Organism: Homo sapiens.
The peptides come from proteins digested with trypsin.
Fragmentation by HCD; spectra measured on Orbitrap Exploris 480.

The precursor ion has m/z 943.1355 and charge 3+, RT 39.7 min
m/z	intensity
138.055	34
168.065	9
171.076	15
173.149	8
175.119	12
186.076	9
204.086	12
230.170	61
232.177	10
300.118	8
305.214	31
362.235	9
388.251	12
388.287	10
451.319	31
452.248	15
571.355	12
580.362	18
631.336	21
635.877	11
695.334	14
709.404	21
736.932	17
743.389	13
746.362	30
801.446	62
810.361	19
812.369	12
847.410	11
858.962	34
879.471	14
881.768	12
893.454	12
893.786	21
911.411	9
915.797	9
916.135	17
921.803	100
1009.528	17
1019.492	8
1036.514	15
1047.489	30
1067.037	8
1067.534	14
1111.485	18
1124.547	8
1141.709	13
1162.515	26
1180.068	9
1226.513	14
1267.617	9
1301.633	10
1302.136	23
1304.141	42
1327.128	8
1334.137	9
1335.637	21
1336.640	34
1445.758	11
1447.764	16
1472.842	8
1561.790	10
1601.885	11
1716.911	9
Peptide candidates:
1. (tmtpro)-M(ox)QN(deam)DTAEN(deam)ETTEK(tmtpro)EEK(tmtpro) (highly likely)
2. (tmtpro)-M(ox)Q(deam)NDTAEN(deam)ETTEK(tmtpro)EEK(tmtpro) (less likely)
Modified residues: a TMTpro tag on the N-terminus, oxidation on M1, deamidation on N3, deamidation on N8, a TMTpro tag on K13 and a TMTpro tag on K16; Elemental formula: C98[13C]21H194N22[15N]6O47S; Explained intensity: 55%; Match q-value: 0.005; Source protein: Caldesmon (CALD1, Q05682); Residues: 137-152; Organism: Homo sapiens; Measured neutral mass: 2826.385 Da; Order taken from the database: A6-E7
Fragment assignments, taking the likeliest candidate: 451.319 (y1 +K(tmtpro)), 580.362 (y2 +E), 709.404 (y3 +E), 1141.709 (y4 +K(tmtpro)), 571.355 (y4^2), 635.877 (y5^2 +E), 1472.842 (y7 +TT), 736.932 (y7^2), 1601.885 (y8 +E), 801.446 (y8^2), 1716.911 (y9 +N(deam)), 858.962 (y9^2), 1009.528 (y12^2 +TAE), 1067.037 (y13^2 +D), 1124.547 (y14^2 +N(deam)), 452.248 (b1 +(tmtpro)-M(ox)), 695.334 (b3 +QN(deam)), 810.361 (b4 +D), 911.411 (b5 +T), 1111.485 (b7 +AE), 1226.513 (b8 +N(deam)), 1180.068 (y15-17^2), 631.336 (b3-64), 746.362 (b4-64), 847.410 (b5-64), 1047.489 (b7-64), 1162.515 (b8-64), 921.803 (parent-64^3), 305.214 (whole tag), 1067.534 (y13^2 isotope)